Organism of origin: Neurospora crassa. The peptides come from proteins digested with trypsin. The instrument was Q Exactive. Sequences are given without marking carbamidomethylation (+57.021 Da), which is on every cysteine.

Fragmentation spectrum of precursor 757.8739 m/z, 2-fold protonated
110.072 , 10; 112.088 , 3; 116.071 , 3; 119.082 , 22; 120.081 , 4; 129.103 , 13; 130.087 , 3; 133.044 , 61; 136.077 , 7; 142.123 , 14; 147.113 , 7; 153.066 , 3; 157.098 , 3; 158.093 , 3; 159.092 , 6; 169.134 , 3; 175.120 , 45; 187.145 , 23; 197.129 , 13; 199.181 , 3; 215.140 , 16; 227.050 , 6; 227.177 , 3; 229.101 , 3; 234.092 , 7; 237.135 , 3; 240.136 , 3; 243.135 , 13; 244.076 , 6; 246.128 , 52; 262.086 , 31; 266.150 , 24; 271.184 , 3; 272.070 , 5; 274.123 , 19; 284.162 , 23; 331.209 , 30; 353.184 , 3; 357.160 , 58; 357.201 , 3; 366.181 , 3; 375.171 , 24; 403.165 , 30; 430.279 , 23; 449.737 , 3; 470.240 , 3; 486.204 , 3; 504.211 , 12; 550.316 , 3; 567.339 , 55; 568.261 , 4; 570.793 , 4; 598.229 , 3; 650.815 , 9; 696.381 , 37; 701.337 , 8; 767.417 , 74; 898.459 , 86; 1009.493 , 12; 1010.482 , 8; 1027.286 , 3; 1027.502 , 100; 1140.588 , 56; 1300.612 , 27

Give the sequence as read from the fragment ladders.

The precursor at m/z 757.8739, charge 2+, has a neutral mass of 1513.733 Da.

We read the y series from the C-terminus, starting from water plus a proton (19.018):
y1 175.120: +156.102 = R
y? 331.209: +156.089 = a gap consistent with R, or G + V
y? 430.279: +99.070 = V
y? 567.339: +137.060 = H
y? 696.381: +129.042 = E
y? 767.417: +71.036 = A
y? 898.459: +131.042 = M
y? 1027.502: +129.043 = E
y? 1140.588: +113.086 = L/I
y? 1300.612: +160.024 = C(+57.02)
From the last y ion up to MH+: 214.13 = a gap consistent with L/I + T

b ladder (N-terminus first), start = proton (1.007):
b2 215.140: +214.133 = a gap consistent with L/I + T
b3 375.171: +160.031 = C(+57.02)

Sequence with mass gaps: [214.133 Da]CLEMAEHV[156.089 Da]R. Each L may be isoleucine.

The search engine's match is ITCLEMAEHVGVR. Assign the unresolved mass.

- IT: calculated 214.132, observed 214.133
- GV: calculated 156.090, observed 156.089
Total: 1513.738 Da calculated, 1513.733 Da from the precursor.

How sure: 0.99
Assigned peaks:
ion	m/z
imm. H	110.072
imm. R-NH3	112.088
internal-VG-CO	129.103
imm. C(cam)	133.044
internal-VG	157.098
y1-NH3	158.093
y1	175.120
a2	187.145
b2-H2O	197.129
b2	215.140
internal-TC-CO	234.092
internal-HV	237.135
internal-LE	243.135
internal-TC-H2O	244.076
internal-CL-CO	246.128
internal-TC	262.086
internal-CL	274.123
y3	331.209
b3-H2O	357.160
internal-EHV	366.181
b3	375.171
internal-CLE	403.165
y4	430.279
y8²⁺	449.737
b4-H2O	470.240
internal-TCLE	504.211
y5-NH3	550.316
y5	567.339
y10²⁺	570.793
y11²⁺	650.815
y6	696.381
y12²⁺	701.337
y7	767.417
y8	898.459
y9-H2O	1009.493
y9-NH3	1010.482
y9	1027.502
y10	1140.588
y11	1300.612